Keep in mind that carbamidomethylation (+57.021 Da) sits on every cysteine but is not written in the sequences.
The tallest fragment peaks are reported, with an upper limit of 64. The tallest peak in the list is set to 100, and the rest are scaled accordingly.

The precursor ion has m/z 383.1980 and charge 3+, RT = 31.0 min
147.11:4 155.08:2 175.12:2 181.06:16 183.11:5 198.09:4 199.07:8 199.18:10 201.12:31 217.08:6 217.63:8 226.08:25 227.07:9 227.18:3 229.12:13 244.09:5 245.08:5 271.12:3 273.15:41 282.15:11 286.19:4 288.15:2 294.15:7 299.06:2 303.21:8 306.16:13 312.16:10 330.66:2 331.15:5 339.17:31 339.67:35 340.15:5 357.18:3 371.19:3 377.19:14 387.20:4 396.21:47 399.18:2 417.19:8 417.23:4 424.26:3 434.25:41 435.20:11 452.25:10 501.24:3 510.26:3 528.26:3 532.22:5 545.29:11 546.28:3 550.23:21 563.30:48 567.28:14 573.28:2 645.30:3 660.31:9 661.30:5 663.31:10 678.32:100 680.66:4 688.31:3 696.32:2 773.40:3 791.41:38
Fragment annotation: 147.11 (y1), 303.21 (y2), 434.25 (y3), 217.63 (y3++), 563.30 (y4), 282.15 (y4++), 678.32 (y5), 339.67 (y5++), 791.41 (y6), 396.21 (y6++), 510.26 (y8++), 244.09 (b2), 357.18 (b3), 501.24 (b8++), 286.19 (y2-NH3), 417.23 (y3-NH3), 545.29 (y4-H2O), 546.28 (y4-NH3), 273.15 (y4-H2O++), 660.31 (y5-H2O), 661.30 (y5-NH3), 330.66 (y5-H2O++), 331.15 (y5-NH3++), 773.40 (y6-H2O), 387.20 (y6-H2O++), 226.08 (b2-H2O), 227.07 (b2-NH3), 339.17 (b3-H2O), 340.15 (b3-NH3), 452.25 (b4-H2O), 567.28 (b5-H2O), 696.32 (b6-H2O), 377.19 (parent-H2O+++), 199.18 (internal IL-CO), 201.12 (internal DI-CO), 217.08 (internal DE-CO), 227.18 (internal IL), 229.12 (internal DI), 245.08 (internal DE), 288.15 (internal MR), 399.18 (internal EMR-H2O), 417.19 (internal EMR), 532.22 (internal DEMR)
Possible identities:
  QDILDEMRK (confidence 0.99)
Modifications: none; Formula: C47H82N14O17S; Theoretical neutral mass: 1146.5703 Da; Mass error: +1.6 ppm; Explained intensity: 83%; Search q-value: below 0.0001; Measured neutral mass: 1146.572 Da

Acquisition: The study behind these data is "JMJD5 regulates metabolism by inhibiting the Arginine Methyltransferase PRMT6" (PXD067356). The study's record names Homo sapiens and Mus musculus. Recorded for this sample: genotype: JMJD5 catalytically dead mutant. The proteins were cleaved with trypsin. Spectra from Orbitrap Fusion Lumos, fragmentation method HCD.